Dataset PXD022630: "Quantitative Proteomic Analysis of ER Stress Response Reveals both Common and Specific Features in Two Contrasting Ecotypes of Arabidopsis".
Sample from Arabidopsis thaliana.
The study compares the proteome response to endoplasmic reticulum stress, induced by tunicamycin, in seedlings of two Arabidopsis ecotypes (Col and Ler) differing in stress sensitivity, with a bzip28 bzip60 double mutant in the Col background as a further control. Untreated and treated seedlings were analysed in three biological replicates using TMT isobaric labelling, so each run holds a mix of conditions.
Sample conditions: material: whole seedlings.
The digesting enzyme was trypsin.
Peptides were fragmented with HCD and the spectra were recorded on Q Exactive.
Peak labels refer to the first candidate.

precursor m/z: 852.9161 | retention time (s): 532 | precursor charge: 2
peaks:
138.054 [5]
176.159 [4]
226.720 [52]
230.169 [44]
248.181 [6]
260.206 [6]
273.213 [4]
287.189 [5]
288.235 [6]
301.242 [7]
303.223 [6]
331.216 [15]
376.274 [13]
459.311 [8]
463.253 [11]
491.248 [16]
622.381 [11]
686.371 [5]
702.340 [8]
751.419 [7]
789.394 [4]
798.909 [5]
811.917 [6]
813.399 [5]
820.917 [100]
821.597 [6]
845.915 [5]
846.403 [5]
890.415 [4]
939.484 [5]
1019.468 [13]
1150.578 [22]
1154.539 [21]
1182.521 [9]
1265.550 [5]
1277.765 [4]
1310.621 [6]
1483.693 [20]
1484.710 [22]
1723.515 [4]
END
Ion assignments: y1 = 376.274; y3 = 686.371; b1 = 331.216; b2 = 491.248; b4 = 702.340; b6 = 890.415; b7 = 1019.468; b8 = 1182.521; y2-64 = 459.311; y3-64 = 622.381; y4-64 = 751.419; y6-64 = 939.484; y8-64 = 1150.578; y9-64 = 1310.621; b9-64 = 1265.550; a1 = 303.223; a2 = 463.253; a8 = 1154.539; prec-64(2+) = 820.917; cleaved tag = 230.169
Call: [+229.1629]-TC[+57.0215]PNSTEYM[+15.9949]K[+229.1629]
Confidence: 99%
Modifications: a TMT 6/10/11-plex tag on the N-terminus, carbamidomethylation on C2, oxidation on M9 and a TMT 6/10/11-plex tag on K10 | Elemental formula: C66[13C]8H119N15[15N]2O24S2 | Cleavages seen: 7 of 9 | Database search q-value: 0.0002 | Residues whose order the peaks leave open: P3-N4, S5-T6